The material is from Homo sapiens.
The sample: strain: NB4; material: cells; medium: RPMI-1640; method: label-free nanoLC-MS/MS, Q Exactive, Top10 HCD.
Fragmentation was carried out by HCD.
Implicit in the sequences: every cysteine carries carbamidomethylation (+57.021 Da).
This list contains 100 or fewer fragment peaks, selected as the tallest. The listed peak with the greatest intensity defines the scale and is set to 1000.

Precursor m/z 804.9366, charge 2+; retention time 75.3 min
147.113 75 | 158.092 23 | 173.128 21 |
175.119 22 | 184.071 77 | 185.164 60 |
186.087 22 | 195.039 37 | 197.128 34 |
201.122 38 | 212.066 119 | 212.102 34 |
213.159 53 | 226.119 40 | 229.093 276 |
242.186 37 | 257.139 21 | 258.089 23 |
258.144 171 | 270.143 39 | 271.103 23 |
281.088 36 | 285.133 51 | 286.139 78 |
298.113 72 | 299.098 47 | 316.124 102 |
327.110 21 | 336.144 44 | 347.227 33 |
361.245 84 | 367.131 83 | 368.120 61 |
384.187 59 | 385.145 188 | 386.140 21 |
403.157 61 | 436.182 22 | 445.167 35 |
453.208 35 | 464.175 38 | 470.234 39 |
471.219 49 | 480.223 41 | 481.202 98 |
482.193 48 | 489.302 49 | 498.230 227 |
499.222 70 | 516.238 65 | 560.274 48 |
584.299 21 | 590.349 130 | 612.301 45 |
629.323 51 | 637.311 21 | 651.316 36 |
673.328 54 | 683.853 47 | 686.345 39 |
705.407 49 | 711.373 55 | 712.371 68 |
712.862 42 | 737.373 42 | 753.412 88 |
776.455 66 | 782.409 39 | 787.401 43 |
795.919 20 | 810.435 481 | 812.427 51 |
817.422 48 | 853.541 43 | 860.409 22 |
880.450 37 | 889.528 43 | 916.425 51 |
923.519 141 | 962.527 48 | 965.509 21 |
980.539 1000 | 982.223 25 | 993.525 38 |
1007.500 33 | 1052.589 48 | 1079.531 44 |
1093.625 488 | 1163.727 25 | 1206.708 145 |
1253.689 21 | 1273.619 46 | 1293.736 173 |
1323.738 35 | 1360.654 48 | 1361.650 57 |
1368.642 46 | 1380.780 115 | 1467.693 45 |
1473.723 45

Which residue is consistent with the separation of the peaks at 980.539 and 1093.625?
Taking the difference yields 113.086, in agreement with leucine or isoleucine (L/I), residue mass 113.084.

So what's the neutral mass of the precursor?
Applying (m/z − 1.00728) × 2 yields 1607.859 Da.

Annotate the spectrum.
147.113 is y1 +K, 361.245 is y3 +TL, 489.302 is y4 +Q, 590.349 is y5 +T, 753.412 is y6 +Y, 810.435 is y7 +G, 923.519 is y8 +L, 980.539 is y9 +G, 1093.625 is y10 +I, 1206.708 is y11 +L, 1293.736 is y12 +S, 1380.780 is y13 +S, 229.093 is b2 +NN, 316.124 is b3 +S, 403.157 is b4 +S, 516.238 is b5 +L, 629.323 is b6 +I, 686.345 is b7 +G, 242.186 is y2-H2O, 962.527 is y9-H2O, 212.066 is b2-NH3, 298.113 is b3-H2O, 299.098 is b3-NH3, 385.145 is b4-H2O, 498.230 is b5-H2O, 612.301 is b6-NH3, 782.409 is b8-NH3, 795.919 is prec-H2O++, 173.128 is int. SL-CO, 201.122 is int. SL

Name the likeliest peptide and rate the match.
NNSSLIGLGYTQTLK (very high)

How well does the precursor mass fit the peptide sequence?
Using the theoretical m/z of 804.9332, one obtains an error of +4.2 ppm.